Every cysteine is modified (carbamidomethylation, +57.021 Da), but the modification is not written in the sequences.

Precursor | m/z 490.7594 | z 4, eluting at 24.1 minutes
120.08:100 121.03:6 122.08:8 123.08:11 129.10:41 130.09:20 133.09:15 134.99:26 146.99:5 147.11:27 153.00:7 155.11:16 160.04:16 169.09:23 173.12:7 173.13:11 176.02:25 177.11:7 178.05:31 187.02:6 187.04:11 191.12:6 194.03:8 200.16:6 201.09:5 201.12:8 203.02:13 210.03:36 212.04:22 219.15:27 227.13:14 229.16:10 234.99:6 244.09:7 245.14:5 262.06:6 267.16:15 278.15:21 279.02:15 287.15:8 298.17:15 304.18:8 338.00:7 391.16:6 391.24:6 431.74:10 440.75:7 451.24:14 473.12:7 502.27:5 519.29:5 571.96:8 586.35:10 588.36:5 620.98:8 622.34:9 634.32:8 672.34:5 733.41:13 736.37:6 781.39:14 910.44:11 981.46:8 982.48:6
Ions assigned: y1 +K 147.11; y2 +M 278.15; y3 +I 391.24; y4 +Q 519.29; y5 +D 634.32; y6 +F 781.39; y7 +E 910.44; y8 +A 981.46; y14+++ 571.96; y15+++ +F 620.98; y1-H2O 129.10; y1-NH3 130.09; y4-NH3 502.27; a2 219.15; internal FDQ 391.16; internal FFR 451.24; F immonium 120.08
Top candidate: VFFRPGKFAEFDQIMK - 0.99
Elemental formula: C94H138N22O22S; Calculated mass: 1959.0077 Da; Precursor mass error: +0.4 ppm; Matched intensity: 38%; Bonds covered: 10 of 15; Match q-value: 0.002; Organism: Mus musculus

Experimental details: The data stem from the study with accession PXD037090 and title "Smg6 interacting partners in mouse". Sample source (organism): Mus musculus. The proteins underwent trypsin digestion. The instrument was LTQ Orbitrap Elite, and the fragmentation method was HCD.